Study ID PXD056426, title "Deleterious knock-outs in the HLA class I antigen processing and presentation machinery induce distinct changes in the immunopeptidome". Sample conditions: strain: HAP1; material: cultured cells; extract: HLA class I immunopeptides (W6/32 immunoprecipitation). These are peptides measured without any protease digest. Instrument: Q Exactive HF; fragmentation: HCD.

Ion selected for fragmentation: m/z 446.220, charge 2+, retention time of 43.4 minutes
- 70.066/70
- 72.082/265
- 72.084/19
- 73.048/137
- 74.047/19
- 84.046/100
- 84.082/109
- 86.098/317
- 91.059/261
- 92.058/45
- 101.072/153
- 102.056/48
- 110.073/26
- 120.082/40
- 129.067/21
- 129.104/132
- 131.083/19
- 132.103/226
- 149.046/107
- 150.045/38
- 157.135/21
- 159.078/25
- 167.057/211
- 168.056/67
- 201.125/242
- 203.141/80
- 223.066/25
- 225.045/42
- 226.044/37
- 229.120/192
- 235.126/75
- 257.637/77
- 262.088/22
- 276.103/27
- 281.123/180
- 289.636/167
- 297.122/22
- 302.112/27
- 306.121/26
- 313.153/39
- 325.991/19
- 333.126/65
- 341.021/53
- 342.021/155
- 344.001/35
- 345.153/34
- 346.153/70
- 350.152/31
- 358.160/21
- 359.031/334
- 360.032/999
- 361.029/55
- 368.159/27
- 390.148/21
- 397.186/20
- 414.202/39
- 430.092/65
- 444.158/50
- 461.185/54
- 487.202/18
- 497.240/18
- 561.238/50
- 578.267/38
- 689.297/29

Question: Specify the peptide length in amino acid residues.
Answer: Number of residues: 9.

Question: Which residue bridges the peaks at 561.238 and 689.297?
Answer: The difference is 128.059, which corresponds to glutamine (Q), residue mass 128.059.

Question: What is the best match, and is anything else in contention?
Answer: VEAGGM[Oxidation]QAL (99%)

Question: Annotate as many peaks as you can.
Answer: 86.10: imm. L/I; 72.08: imm. V; 201.13: a(2); 132.10: y(1); 229.12: b(2); 101.07: imm. Q; 84.05: imm. E-H2O; 203.14: y(2); 333.13: int GM[Oxidation]Q; 561.24: b(6); 102.06: imm. E; 414.20: b(5); 689.30: b(7); 262.09: int GGM[Oxidation]; 390.15: int GGM[Oxidation]Q; 497.24: b(6)-CH4SO

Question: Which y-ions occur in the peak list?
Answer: y1 and y2.

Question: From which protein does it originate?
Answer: Junction plakoglobin (JUP, P14923), residues 349 to 357 (not unique: other genes encoding it, 1).

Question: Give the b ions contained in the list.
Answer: b2, b5, b6 and b7.